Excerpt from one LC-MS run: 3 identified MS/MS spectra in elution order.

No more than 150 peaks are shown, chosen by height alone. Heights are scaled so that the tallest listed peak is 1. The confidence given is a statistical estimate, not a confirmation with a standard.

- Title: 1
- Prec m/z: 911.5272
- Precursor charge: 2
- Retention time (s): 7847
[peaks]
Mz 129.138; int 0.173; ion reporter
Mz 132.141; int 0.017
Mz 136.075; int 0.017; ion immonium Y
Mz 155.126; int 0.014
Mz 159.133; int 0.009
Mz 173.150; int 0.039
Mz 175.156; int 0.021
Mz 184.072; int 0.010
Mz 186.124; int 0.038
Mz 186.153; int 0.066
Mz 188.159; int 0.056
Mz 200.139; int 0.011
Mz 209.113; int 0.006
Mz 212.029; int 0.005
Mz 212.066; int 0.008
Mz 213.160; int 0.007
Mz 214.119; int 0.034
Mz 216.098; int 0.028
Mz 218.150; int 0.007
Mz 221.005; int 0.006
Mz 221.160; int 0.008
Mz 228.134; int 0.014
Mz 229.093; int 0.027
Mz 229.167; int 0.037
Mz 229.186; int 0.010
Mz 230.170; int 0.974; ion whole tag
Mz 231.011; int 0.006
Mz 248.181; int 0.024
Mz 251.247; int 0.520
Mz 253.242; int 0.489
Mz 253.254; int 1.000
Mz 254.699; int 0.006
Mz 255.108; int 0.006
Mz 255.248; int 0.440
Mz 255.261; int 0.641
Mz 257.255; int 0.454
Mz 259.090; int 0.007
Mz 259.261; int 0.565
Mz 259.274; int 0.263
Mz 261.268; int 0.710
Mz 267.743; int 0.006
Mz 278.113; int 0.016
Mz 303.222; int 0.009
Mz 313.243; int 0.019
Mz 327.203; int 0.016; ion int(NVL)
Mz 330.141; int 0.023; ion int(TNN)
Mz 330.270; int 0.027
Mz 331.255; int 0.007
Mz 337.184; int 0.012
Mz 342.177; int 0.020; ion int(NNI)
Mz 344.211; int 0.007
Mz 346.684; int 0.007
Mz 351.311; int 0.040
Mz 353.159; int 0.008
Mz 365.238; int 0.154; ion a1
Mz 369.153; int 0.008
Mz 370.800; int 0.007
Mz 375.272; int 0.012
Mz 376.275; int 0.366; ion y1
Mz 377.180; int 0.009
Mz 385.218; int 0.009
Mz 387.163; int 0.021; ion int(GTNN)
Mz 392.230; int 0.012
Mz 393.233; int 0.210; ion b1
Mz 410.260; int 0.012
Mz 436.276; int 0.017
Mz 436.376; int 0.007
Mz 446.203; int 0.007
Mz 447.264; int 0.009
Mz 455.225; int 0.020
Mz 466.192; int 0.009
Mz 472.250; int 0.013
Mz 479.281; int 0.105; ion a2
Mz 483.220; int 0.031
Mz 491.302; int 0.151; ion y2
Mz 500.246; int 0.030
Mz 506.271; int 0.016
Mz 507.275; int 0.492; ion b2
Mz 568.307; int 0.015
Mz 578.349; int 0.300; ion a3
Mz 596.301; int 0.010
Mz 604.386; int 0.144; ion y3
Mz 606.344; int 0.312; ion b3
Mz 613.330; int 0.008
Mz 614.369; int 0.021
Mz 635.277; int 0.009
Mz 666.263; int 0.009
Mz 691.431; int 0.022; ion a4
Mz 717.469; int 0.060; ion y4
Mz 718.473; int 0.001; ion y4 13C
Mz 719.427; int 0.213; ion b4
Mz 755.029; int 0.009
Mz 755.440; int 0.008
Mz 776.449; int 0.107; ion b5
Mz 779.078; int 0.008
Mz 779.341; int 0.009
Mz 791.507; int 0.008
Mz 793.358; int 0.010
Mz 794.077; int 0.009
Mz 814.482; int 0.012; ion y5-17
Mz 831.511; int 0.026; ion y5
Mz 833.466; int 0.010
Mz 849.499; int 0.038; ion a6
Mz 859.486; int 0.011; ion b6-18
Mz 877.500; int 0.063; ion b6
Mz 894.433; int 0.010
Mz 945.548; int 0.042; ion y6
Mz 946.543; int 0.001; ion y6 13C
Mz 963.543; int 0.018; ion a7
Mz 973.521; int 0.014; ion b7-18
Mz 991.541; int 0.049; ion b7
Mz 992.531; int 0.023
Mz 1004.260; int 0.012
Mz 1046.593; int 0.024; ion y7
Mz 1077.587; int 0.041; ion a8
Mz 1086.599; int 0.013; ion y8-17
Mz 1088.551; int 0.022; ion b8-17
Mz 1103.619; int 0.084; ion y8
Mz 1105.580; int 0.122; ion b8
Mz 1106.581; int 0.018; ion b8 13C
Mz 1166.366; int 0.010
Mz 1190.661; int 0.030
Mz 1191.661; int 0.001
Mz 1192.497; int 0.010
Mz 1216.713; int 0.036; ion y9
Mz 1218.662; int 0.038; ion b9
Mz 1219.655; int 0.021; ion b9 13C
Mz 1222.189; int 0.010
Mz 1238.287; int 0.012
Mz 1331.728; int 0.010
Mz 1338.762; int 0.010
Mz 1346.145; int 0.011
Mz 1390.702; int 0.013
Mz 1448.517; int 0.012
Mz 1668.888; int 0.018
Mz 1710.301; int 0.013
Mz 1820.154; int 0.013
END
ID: [TMT6plex]-YNVLGTNNIIDK[TMT6plex]
Assignment confidence: very high

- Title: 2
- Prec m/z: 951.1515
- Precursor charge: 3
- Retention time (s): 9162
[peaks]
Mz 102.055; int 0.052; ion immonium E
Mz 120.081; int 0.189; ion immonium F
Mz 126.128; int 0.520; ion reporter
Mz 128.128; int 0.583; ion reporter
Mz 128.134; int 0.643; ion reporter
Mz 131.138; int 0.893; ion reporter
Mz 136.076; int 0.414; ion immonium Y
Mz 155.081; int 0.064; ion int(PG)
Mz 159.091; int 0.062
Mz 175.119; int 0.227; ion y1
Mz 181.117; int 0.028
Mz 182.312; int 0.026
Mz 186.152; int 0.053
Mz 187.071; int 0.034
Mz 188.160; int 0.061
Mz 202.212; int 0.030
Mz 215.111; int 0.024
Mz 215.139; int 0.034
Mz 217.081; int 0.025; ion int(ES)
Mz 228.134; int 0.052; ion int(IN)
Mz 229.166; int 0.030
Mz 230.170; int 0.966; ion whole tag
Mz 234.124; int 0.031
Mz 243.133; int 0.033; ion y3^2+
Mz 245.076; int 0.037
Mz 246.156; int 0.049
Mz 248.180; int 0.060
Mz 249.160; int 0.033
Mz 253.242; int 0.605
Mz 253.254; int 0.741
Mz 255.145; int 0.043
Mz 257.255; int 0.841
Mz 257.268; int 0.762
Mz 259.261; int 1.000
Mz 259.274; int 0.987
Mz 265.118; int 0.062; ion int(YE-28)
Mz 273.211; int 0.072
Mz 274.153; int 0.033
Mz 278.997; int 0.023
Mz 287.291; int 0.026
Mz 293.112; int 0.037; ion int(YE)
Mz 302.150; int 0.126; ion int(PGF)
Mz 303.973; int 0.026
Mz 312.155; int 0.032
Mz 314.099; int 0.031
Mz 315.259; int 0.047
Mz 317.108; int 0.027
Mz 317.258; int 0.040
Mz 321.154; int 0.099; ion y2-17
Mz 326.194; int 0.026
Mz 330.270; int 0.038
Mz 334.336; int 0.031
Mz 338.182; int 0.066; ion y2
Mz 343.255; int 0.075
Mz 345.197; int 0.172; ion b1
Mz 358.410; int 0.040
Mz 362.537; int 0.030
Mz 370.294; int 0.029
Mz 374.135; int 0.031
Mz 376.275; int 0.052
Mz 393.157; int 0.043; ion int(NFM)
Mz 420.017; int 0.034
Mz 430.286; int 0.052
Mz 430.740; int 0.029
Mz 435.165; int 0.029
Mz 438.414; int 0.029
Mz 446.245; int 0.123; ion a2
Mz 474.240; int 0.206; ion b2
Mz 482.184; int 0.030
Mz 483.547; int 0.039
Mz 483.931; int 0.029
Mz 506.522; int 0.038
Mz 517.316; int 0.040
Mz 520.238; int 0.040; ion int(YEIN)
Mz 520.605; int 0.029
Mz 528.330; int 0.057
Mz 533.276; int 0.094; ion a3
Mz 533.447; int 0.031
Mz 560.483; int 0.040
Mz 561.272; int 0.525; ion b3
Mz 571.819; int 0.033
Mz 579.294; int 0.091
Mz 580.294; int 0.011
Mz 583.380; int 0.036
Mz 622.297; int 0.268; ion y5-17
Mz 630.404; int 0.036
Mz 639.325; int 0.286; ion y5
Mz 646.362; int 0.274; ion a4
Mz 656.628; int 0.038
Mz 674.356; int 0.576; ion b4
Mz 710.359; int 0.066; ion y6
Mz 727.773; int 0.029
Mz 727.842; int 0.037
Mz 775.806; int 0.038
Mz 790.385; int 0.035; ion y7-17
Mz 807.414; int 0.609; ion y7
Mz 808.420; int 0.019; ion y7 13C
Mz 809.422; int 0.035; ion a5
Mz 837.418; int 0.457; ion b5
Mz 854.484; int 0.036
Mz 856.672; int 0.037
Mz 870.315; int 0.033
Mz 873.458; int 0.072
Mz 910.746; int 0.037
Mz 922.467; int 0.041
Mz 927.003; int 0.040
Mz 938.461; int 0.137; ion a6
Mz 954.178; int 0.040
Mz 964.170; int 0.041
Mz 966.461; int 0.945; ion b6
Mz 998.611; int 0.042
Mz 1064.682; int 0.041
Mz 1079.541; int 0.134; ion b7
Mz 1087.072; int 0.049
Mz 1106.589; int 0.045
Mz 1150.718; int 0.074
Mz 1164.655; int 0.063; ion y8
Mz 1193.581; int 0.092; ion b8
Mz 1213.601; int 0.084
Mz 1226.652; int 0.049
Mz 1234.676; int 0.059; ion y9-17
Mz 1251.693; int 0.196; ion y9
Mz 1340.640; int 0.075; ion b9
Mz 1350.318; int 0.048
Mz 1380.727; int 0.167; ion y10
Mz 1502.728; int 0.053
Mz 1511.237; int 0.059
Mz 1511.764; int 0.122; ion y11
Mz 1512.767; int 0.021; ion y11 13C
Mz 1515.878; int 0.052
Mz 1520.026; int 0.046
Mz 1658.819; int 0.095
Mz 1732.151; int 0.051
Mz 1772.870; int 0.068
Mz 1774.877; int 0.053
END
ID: [TMT6plex]-DESLYEINFMESK[TMT6plex]PAPGFYR
Assignment confidence: very high

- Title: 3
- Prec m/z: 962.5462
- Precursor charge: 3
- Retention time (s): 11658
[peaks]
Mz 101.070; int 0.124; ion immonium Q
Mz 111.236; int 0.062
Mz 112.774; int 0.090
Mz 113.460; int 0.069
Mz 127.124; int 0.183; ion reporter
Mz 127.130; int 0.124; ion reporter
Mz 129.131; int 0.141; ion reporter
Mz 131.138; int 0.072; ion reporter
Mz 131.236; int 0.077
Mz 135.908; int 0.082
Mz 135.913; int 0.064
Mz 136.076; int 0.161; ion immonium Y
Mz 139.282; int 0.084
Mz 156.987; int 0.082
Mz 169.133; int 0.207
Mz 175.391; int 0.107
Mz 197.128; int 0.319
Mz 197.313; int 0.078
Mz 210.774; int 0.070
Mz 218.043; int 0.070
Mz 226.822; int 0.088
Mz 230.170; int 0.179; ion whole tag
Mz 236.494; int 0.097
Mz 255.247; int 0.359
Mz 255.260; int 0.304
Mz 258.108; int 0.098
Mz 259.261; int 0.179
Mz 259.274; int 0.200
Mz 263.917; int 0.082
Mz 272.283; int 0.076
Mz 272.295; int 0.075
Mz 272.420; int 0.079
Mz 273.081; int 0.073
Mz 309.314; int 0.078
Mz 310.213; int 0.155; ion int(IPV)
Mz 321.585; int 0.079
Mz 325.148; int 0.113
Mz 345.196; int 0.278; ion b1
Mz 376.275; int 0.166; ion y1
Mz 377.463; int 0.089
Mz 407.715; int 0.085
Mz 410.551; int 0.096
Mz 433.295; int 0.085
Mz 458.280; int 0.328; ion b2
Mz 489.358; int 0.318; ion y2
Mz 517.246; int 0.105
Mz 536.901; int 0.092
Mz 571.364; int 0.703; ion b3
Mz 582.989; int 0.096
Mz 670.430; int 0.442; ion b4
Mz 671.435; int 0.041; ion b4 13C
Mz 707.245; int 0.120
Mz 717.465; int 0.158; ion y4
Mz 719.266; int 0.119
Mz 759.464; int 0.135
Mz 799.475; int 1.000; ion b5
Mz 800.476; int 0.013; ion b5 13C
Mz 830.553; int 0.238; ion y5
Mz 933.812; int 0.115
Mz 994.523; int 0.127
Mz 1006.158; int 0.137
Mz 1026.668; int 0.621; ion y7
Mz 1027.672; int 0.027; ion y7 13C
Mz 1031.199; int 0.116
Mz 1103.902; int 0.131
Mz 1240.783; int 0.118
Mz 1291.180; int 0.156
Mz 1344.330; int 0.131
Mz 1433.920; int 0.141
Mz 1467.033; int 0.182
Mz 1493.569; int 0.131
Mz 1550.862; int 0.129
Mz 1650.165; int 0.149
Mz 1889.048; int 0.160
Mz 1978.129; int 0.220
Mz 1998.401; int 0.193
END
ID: [TMT6plex]-DLLVEPSGTAQEYNIPVLIDLK[TMT6plex]
Assignment confidence: high

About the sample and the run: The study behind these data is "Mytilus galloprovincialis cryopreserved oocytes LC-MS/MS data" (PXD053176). This sample is of Mytilus galloprovincialis origin. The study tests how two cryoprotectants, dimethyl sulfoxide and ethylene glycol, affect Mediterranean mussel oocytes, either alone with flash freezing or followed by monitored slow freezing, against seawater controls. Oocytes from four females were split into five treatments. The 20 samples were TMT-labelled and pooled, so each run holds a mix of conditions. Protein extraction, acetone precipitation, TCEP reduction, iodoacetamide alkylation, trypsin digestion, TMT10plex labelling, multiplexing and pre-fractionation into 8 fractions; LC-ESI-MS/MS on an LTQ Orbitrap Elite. Sample details: material: oocytes; multiplexed conditions: seawater control, DMSO 1.5 M, ethylene glycol 1.5 M, each cryoprotectant with flash freezing or monitored slow freezing; fraction: 5. enzyme=trypsin. Analysis was carried out on LTQ Orbitrap Elite.